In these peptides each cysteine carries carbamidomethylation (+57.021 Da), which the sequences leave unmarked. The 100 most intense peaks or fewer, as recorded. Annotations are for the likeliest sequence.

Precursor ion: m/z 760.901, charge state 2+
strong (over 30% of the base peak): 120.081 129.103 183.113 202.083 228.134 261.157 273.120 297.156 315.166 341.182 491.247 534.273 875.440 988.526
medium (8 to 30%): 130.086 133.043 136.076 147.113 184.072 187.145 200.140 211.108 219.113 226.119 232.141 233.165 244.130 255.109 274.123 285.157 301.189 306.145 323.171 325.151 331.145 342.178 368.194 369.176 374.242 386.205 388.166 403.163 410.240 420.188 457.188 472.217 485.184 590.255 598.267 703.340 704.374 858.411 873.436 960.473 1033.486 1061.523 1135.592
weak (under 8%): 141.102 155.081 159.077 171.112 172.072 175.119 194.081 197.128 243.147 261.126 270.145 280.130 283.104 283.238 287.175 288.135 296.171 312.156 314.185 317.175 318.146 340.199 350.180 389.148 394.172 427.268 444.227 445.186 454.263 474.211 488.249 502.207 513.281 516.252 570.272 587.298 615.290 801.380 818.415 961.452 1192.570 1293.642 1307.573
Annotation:
| m/z | ion |
|---|---|
| 147.113 | y1 |
| 261.157 | y2 |
| 374.242 | y3 |
| 534.273 | y4 |
| 704.374 | y6 |
| 818.415 | y7 |
| 875.440 | y8 |
| 988.526 | y9 |
| 1135.592 | y10 |
| 1293.642 | y12 |
| 228.134 | b2 |
| 315.166 | b3 |
| 386.205 | b4 |
| 129.103 | y1-H2O |
| 130.086 | y1-NH3 |
| 243.147 | y2-H2O |
| 244.130 | y2-NH3 |
| 801.380 | y7-NH3 |
| 858.411 | y8-NH3 |
| 211.108 | b2-NH3 |
| 297.156 | b3-H2O |
| 368.194 | b4-H2O |
| 369.176 | b4-NH3 |
| 516.252 | b5-NH3 |
| 200.140 | a2 |
| 287.175 | a3 |
| 159.077 | int SA |
| 171.112 | int IG |
| 172.072 | int GN |
| 184.072 | int NS-H2O |
| 202.083 | int NS |
| 219.113 | int AF |
| 255.109 | int NSA-H2O |
| 273.120 | int NSA |
| 274.123 | int IC |
| 285.157 | int IGN |
| 288.135 | int SAF-H2O |
| 306.145 | int SAF |
| 331.145 | int GIC |
| 342.178 | int IGNG |
| 388.166 | int CIN |
| 420.188 | int NSAF |
| 444.227 | int GICI |
| 445.186 | int NGIC |
| 120.081 | immonium F |
| 133.043 | immonium C(cam) |
Call: LNSAFIGNGICINK
Probability: 0.99
Other possibilities: none close
Mods: only the fixed ones; Elemental formula: C66H109N19O20S; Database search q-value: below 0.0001; Source protein: M18 family aminopeptidase (HMPREF9195_00291, A0AA87NTB6); Measured neutral mass: 1519.787 Da; Order not shown by the fragments: L1-N2, G9-I10

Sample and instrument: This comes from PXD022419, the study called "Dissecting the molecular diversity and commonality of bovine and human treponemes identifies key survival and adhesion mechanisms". Conditions of this sample: material: cell pellet. Digestion of the proteins employed trypsin. The instrument in this experiment was Q Exactive.